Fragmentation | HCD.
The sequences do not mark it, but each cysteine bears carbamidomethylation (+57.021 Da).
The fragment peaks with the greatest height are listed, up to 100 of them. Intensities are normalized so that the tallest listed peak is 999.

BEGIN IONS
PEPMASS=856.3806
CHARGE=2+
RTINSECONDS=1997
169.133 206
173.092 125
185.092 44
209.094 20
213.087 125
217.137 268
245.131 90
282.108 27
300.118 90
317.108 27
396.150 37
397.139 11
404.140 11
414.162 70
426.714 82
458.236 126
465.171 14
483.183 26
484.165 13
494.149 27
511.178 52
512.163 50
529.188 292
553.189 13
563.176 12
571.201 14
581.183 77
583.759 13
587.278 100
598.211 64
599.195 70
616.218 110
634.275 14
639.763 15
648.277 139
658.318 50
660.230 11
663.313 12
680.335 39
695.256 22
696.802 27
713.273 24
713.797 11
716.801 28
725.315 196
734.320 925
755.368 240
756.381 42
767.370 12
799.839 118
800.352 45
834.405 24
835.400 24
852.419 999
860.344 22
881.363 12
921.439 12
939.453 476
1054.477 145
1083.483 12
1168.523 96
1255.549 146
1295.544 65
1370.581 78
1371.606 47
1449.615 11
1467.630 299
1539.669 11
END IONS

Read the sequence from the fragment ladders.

The precursor at m/z 856.3806 with charge 2+ has a neutral mass of 1710.747 Da.

The y series is read from the C-terminus and starts from water plus a proton (19.018):
y2 173.092: +154.074 = a gap that could be G + P
y4 458.236: +285.144 = a gap that could be E + R, or V + W
y5 587.278: +129.042 = E
y6 658.318: +71.040 = A
y7 755.368: +97.050 = P
y8 852.419: +97.051 = P
y9 939.453: +87.034 = S
y10 1054.477: +115.024 = D
y11 1168.523: +114.046 = N
y12 1255.549: +87.026 = S
y13 1370.581: +115.032 = D
y14 1467.630: +97.049 = P
From the final y ion to the full peptide (MH+): 244.12 = a gap that could be F + P, or L/I + M

b ladder, starting at 1.007 for a proton, read from the N-terminus:
b2 245.131: +244.124 = a gap that could be F + P, or L/I + M
b 860.344: +615.213 = a gap that this step does not resolve
b 1539.669: +679.325 = a gap that this step does not resolve
Between the last b ion and the whole peptide (MH+ - H2O): 154.07 = a gap that could be G + P

What the steps support is [244.124]PDSNDSPPAE[285.144][154.074]; they leave the rest open.

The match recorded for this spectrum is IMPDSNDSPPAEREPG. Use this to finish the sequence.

244.124: IM, 244.125 by calculation
285.144: RE, 285.144 by calculation
154.074: PG, 154.074 by calculation
Whole peptide: calculated 1710.752 Da, measured 1710.747.

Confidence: 99%
Peak labels: 852.419 is y8; 734.320 is y14^2; 939.453 is y9; 1467.630 is y14; 529.188 is internal PDSND; 217.137 is a2; 755.368 is y7; 725.315 is y14-18^2; 1255.549 is y12; 1054.477 is y10; 458.236 is y4; 213.087 is internal PD; 173.092 is y2; 799.839 is y15^2; 616.218 is internal PDSNDS; 587.278 is y5; 1168.523 is y11; 245.131 is b2; 300.118 is internal PDS; 426.714 is y8^2; 1370.581 is y13; 414.162 is internal PDSN; 658.318 is y6; 185.092 is internal SP; 680.335 is internal PPAERE; 282.108 is internal PDS-18; 317.108 is internal DSN; 835.400 is y8-17; 834.405 is y8-18; 860.344 is b8; 921.439 is y9-18; 1449.615 is y14-18; 1539.669 is b14; 404.140 is internal SNDS